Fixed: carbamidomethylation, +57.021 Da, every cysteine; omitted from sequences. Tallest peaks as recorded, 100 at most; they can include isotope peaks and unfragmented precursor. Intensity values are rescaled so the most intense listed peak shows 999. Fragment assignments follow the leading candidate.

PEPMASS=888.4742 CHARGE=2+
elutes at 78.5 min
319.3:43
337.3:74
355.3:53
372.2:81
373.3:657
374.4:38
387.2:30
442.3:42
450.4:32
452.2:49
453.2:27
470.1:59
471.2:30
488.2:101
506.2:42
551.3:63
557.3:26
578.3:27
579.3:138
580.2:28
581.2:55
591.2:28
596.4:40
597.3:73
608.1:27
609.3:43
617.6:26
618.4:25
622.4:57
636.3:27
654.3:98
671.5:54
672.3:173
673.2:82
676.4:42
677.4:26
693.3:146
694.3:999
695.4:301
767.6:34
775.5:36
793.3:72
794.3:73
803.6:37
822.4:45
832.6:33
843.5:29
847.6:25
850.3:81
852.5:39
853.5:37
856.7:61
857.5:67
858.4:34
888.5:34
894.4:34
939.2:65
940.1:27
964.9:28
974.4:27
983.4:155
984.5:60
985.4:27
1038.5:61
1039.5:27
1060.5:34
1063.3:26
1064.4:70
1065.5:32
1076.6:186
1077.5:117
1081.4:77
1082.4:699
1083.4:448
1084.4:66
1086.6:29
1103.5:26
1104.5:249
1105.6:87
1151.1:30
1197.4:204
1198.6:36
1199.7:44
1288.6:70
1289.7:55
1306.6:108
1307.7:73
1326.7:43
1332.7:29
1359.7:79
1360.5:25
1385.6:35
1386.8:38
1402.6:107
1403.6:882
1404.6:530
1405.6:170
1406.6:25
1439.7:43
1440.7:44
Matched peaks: 319.3 [b3-H2O]; 337.3 [b3]; 373.3 [y3]; 374.4 [y3 13C]; 470.1 [y4-H2O]; 488.2 [y4]; 551.3 [a5]; 557.3 [y5-H2O]; 579.3 [b5]; 580.2 [b5 13C]; 654.3 [y6-H2O]; 672.3 [y6]; 673.2 [y6 13C]; 676.4 [b6-H2O]; 694.3 [b6]; 695.4 [b6 13C]; 775.5 [b7-H2O]; 793.3 [b7]; 894.4 [b8]; 974.4 [b9-NH3]; 983.4 [y9]; 984.5 [y9 13C]; 1064.4 [y10-H2O]; 1076.6 [a10]; 1082.4 [y10]; 1083.4 [y10 13C]; 1086.6 [b10-H2O]; 1104.5 [b10]; 1105.6 [b10 13C]; 1197.4 [y11]; 1198.6 [y11 13C]; 1288.6 [b12]; 1289.7 [b12 13C]; 1326.7 [y12]; 1385.6 [b13-H2O]; 1403.6 [b13]; 1404.6 [b13 13C]; 1439.7 [y13]; 1440.7 [y13 13C]
Proposed sequence: IGR[Label:13C(6)15N(4)]IEDVTPIPSDSTR[Label:13C(6)15N(4)]
Confidence: high, 99%
Error: +0.6 ppm
Intensity explained: 70%
Backbone bonds with an ion: 9 of 15
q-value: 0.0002
Protein: Small ribosomal subunit protein uS11 (RPS14, P62263)
Species: Homo sapiens
Precursor neutral mass: 1774.934 Da
Order not shown by the fragments: I1-R3, P9-I10, P11-S12, S14-R16

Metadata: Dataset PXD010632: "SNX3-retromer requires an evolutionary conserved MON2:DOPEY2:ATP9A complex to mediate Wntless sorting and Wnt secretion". The sample material stems from Homo sapiens. Conditions of this sample: strain: RPE-1; material: cell lysate; extract: GFP nanotrap immunoprecipitation; silac channels: GFP (light), GFP-SNX3 (medium), GFP-SNX12 (heavy). The peptides come from proteins digested with trypsin. Mass spectrometer LTQ Orbitrap Velos, fragmentation CID. Fragments were measured at unit resolution, so match them within 0.5 m/z.